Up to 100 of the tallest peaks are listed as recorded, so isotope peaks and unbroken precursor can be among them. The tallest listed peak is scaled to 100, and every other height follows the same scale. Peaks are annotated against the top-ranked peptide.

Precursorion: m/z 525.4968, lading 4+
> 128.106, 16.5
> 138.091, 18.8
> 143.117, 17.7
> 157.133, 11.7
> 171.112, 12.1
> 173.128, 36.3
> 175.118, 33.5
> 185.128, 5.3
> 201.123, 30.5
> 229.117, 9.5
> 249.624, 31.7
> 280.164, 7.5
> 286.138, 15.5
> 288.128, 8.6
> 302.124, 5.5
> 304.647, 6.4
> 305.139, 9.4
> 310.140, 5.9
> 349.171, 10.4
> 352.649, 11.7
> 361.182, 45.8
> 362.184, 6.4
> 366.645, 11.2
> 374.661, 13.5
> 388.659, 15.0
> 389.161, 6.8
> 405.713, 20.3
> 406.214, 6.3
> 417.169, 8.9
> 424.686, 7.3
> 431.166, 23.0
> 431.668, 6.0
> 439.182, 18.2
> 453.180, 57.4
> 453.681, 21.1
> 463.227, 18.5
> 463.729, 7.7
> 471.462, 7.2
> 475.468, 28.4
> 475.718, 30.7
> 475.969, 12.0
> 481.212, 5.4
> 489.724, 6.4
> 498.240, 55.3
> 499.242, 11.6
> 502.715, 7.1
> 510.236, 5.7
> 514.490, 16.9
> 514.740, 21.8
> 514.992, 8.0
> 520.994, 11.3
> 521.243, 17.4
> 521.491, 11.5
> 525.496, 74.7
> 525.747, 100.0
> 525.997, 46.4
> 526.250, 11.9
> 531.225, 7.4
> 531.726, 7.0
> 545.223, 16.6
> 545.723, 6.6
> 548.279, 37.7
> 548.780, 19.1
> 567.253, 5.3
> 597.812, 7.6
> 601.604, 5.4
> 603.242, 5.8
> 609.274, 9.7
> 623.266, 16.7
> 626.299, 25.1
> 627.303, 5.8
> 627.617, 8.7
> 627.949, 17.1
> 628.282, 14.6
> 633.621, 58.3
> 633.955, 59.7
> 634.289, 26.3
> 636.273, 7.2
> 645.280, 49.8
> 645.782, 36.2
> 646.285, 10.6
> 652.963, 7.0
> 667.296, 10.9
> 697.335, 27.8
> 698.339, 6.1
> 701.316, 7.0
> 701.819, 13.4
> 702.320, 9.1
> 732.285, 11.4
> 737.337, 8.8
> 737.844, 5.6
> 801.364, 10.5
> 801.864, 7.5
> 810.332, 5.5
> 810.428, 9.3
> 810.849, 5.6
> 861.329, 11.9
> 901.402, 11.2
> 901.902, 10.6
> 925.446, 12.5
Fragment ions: -
Candidate peptides: not identified
Precursor neutral mass: 2097.958 Da

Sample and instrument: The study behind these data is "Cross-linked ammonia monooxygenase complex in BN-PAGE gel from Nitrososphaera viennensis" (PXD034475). The sample originates from Nitrososphaera viennensis EN76. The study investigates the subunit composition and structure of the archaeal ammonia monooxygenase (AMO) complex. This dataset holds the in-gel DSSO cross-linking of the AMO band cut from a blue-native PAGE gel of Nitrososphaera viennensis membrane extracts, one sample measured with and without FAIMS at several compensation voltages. Proteolytic enzyme: trypsin. The peptide ions were fragmented by HCD; the mass spectrometer was Q Exactive HF.